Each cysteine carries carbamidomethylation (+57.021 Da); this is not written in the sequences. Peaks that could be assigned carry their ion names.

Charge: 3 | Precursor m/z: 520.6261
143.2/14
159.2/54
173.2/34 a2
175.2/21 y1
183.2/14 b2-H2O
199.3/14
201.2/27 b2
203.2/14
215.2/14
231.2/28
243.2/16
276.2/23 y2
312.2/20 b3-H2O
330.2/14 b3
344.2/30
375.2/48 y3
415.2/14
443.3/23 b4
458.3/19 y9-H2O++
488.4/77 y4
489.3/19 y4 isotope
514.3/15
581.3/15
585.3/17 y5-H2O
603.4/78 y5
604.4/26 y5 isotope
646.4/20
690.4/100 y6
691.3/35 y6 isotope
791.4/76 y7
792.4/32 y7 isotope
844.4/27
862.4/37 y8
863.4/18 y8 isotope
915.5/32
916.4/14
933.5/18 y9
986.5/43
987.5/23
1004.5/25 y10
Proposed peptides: {"VTELIAAATSDLVTR": 0.99}
PTMs: none | Theoretical neutral mass: 1558.8566 Da | Precursor error: -0.1 ppm | Matched intensity: 67% | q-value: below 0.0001 | Neutral mass: 1558.856 Da | Order taken from the database: V1-T2

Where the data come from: The specimen is from Trichodesmium erythraeum IMS101. Sample details: strain: IMS101. Digestion enzyme: trypsin. The mass spectrometer was Orbitrap Fusion. Fragment masses are of low resolution, good to about 0.5 m/z.